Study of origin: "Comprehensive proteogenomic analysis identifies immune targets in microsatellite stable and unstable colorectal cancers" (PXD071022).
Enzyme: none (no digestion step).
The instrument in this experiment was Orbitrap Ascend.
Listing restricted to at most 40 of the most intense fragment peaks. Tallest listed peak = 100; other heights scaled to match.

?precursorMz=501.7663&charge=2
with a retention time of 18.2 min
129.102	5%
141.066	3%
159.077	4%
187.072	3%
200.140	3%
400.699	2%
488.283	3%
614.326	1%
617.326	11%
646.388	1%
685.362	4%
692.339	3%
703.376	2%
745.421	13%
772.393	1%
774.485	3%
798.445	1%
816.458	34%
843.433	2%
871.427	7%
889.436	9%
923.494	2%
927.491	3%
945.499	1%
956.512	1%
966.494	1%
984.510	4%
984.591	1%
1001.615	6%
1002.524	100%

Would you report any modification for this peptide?
No modifications to list.

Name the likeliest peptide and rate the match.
{"GEAKEREAL": "99%"}

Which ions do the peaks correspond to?
488.283 y(4) | 617.326 y(5) +E | 745.421 y(6) +K | 816.458 y(7) +A | 945.499 y(8) +E | 187.072 b(2) +GE | 400.699 b(7)^2 | 871.427 b(8) +A | 798.445 y(7)-H2O | 927.491 y(8)-H2O | 159.077 a(2) | 843.433 a(8) | 1002.524 prec

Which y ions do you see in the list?
y4, y5, y6, y7 and y8.

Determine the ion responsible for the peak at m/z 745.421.
That peak, m/z 745.421, is y(6): the last 6 residues (KEREAL), charge 1+.

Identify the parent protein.
E3 ubiquitin-protein ligase RNF220 (RNF220, Q5VTB9), residues 423 to 431.

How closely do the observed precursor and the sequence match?
Calculated m/z: 501.7644; error: +3.9 ppm.